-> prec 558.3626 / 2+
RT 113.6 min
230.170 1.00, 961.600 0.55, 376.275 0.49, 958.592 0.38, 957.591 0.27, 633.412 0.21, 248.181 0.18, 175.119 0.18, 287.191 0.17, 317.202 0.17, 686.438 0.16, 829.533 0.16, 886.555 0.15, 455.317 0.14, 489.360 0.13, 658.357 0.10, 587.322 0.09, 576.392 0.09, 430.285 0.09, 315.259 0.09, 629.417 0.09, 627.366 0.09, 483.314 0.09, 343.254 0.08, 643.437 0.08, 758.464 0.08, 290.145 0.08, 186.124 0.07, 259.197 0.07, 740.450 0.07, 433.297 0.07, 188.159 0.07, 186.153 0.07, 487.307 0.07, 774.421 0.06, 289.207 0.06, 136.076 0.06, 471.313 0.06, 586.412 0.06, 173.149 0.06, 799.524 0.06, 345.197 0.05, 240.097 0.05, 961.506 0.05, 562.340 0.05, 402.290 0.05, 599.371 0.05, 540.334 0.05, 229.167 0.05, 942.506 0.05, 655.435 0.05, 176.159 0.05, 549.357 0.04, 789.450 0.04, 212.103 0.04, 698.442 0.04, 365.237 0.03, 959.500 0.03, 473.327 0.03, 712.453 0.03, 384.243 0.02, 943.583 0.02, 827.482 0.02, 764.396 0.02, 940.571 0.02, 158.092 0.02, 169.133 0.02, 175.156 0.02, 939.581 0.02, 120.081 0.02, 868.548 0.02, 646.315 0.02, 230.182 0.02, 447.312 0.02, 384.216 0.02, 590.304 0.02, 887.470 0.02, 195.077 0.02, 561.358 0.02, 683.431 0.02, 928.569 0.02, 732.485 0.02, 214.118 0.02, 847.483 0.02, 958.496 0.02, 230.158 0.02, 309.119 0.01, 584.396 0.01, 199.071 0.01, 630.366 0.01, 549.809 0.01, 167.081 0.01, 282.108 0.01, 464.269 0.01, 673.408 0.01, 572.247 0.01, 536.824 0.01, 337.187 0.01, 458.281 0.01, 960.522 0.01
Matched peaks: {"tag ion": 230.170, "a1": 259.197, "b1": 287.191, "y1": 376.275, "b2": 384.243, "a3": 455.317, "b3": 483.314, "y2": 489.360, "b4": 540.334, "precursor-18(2+)": 549.357, "y3": 576.392, "a5": 599.371, "b5": 627.366, "y4": 633.412, "a6": 712.453, "y5": 732.485, "b6": 740.450, "y6": 829.533}
Top hit: [+229.1629]-GPVGSLK[+229.1629]
Confidence: very strong, 99%
Modifications: a TMT 6/10/11-plex tag on the N-terminus and a TMT 6/10/11-plex tag on K7
Molecular formula: C45[13C]8H92N10[15N]2O13
Calculated monoisotopic mass: 1114.7116 Da
Error: -0.8 ppm
Share of listed intensity explained: 37%
Backbone bonds with an ion: 6 of 6
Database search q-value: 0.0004
Neutral mass: 1114.711 Da

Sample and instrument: Taxon: Homo sapiens. The peptides come from proteins digested with trypsin. The mass spectrometer used was Q Exactive, with HCD as the fragmentation method.